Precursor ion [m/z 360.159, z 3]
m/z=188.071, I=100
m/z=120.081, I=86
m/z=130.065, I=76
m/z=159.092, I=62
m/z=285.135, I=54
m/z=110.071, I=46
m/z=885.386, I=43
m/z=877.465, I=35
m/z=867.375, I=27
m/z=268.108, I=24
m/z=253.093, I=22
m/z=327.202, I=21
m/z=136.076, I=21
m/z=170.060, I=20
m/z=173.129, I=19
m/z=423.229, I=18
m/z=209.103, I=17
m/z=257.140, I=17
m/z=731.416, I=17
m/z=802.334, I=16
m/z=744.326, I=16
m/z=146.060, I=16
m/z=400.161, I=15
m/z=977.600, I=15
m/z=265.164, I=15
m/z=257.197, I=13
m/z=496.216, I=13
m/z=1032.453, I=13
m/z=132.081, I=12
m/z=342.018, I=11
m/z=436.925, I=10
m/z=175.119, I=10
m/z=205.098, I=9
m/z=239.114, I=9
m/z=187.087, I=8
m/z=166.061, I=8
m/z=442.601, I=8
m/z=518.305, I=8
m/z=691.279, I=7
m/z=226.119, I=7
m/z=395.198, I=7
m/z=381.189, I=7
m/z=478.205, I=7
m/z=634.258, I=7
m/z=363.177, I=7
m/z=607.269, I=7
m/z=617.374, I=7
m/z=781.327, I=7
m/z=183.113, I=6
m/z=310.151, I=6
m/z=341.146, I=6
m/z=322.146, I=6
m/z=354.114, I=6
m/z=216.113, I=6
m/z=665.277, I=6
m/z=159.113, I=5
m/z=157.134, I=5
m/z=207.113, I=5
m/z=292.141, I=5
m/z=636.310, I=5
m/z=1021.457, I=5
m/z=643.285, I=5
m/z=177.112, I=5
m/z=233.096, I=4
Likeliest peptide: FHDKDSSGW (very high)
PTMs: none; Molecular formula: C48H63N13O16; Calculated mass: 1077.4516 Da; Explained intensity: 30%; Species: Homo sapiens; Stretches of unproven order: F1-H2, K4-D5, S6-G8
Peak annotations: 110.071 = imm(H), 120.081 = imm(F), 159.092 = imm(W), 187.087 = y1-H2O, 205.098 = y1, 257.140 = a2, 285.135 = b2, 322.146 = b5²⁺, 381.189 = internal HDK, 400.161 = b3, 496.216 = internal HDKD, 643.285 = b5

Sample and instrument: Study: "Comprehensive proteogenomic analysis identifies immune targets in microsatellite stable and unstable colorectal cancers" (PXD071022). Organism of origin: Homo sapiens. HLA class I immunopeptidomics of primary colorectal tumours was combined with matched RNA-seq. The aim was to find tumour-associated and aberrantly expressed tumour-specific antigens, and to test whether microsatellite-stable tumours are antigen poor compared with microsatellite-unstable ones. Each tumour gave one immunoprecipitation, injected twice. There was no protease digestion in this experiment. These spectra were measured on Orbitrap Ascend.